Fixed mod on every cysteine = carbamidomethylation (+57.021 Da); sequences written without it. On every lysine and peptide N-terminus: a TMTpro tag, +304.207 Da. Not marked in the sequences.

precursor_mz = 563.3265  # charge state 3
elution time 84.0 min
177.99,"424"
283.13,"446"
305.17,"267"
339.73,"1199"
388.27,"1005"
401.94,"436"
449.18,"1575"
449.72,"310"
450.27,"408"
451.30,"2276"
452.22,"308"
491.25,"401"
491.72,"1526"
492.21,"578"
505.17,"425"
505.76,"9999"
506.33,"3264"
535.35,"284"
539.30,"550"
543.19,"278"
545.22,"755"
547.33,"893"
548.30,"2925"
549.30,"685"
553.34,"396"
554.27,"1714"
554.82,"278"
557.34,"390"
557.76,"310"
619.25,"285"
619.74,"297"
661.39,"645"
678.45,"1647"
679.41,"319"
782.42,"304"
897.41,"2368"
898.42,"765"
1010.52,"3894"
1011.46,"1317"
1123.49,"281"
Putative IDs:
#1 WYQDLINK [99%]
PTMs: only the fixed ones; Calculated mass: 1686.9590 Da; Precursor mass error: -0.8 ppm; Bond coverage: 6 of 7; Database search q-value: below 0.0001; Source protein: Proline--tRNA ligase (proS, A0A291QGG4); Residues: 20-27; Measured neutral mass: 1686.958 Da
Matched peaks: 505.76 -> b5++; 1010.52 -> b5+; 548.30 -> y2-NH3+; 897.41 -> b4+; 451.30 -> y1+; 678.45 -> y3+; 449.18 -> b4++; 1011.46 -> b5+ M+1; 339.73 -> y3++; 547.33 -> y2-H2O+; 898.42 -> b4+ M+1; 549.30 -> y2-NH3+ M+1; 661.39 -> y3-NH3+; 283.13 -> y2++; 491.25 -> b1+; 553.34 -> b6-H2O++; 557.34 -> precursor-H2O+++; 679.41 -> y3+ M+1; 452.22 -> y1+ M+1; 782.42 -> b3+; 619.25 -> b7++; 1123.49 -> b6+

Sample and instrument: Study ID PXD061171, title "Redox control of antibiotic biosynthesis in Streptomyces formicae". Taxon: Streptomyces formicae. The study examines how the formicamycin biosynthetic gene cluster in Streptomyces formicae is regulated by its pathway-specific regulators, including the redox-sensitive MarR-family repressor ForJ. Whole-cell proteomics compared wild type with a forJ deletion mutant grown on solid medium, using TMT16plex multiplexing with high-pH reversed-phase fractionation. The digest was prepared with trypsin. Instrument: Orbitrap Eclipse, CID. Fragments were measured at unit resolution, so match them within 0.5 m/z.